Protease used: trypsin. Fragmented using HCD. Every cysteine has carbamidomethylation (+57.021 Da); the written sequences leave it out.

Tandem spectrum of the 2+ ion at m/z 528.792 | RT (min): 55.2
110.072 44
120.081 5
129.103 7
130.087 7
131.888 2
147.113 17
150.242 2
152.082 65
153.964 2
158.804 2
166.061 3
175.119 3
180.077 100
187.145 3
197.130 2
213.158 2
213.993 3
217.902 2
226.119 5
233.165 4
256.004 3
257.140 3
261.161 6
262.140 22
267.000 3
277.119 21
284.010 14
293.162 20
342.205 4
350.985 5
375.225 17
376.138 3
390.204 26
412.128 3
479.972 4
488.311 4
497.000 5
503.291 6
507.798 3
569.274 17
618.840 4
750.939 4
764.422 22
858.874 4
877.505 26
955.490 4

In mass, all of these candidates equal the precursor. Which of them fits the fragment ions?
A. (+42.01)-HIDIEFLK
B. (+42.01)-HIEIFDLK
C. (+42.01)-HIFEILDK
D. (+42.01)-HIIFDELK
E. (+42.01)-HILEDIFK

C
Count the b and y ions that match: 5 for A, 6 for B, 9 for C, 5 for D and 5 for E.

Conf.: 99%
Assignments: immonium H 110.072 | immonium F 120.081 | y1-H2O 129.103 | y1-NH3 130.087 | y1 147.113 | a1 152.082 | b1 180.077 | int(IF-CO) 233.165 | int(IF) 261.161 | y2 262.140 | int(FE) 277.119 | b2 293.162 | int(ILD) 342.205 | y3 375.225 | int(IFE) 390.204 | y4 488.311 | int(IFEI) 503.291 | b4 569.274 | y6 764.422 | y7 877.505